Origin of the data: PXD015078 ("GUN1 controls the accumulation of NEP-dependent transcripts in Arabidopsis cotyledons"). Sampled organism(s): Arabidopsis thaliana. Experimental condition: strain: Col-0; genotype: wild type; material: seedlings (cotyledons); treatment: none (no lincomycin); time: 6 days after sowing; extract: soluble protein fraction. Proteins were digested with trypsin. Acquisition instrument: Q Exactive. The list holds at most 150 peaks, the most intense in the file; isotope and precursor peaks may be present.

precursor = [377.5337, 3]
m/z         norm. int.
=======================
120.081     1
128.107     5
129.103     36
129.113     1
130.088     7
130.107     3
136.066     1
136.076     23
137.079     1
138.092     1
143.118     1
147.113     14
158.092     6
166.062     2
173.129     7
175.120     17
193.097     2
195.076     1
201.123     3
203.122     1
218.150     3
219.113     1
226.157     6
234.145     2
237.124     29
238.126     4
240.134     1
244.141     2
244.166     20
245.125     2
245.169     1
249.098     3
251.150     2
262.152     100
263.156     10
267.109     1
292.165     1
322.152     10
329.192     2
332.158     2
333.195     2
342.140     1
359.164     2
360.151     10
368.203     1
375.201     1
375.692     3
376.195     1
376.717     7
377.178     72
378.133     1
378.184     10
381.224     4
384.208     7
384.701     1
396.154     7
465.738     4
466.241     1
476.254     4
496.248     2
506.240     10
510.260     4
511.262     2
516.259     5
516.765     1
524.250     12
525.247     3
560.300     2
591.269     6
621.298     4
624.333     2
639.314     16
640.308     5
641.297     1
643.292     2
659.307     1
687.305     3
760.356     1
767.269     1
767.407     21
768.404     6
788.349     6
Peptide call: VTYKEEHPK 0.99
Formula: C51H79N13O16; Matched intensity: 38%; Neutral mass: 1129.579 Da
Explained peaks: 129.103 = y1-H2O; 130.088 = y1-NH3; 130.107 = y1-H2O isotope; 136.076 = imm. Y; 137.079 = imm. Y isotope; 147.113 = y1; 173.129 = a2; 201.123 = b2; 226.157 = y2-H2O; 244.166 = y2; 245.169 = y2 isotope; 375.201 = y6-H2O++; 375.692 = b6++; 376.195 = b6++ isotope; 381.224 = y3; 384.208 = y6++; 396.154 = EEH internal; 465.738 = y7++; 466.241 = y7++ isotope; 510.260 = y4; 511.262 = y4 isotope; 516.259 = y8++; 516.765 = y8++ isotope; 524.250 = KEEH internal; 621.298 = y5-H2O; 639.314 = y5; 767.407 = y6; 768.404 = y6 isotope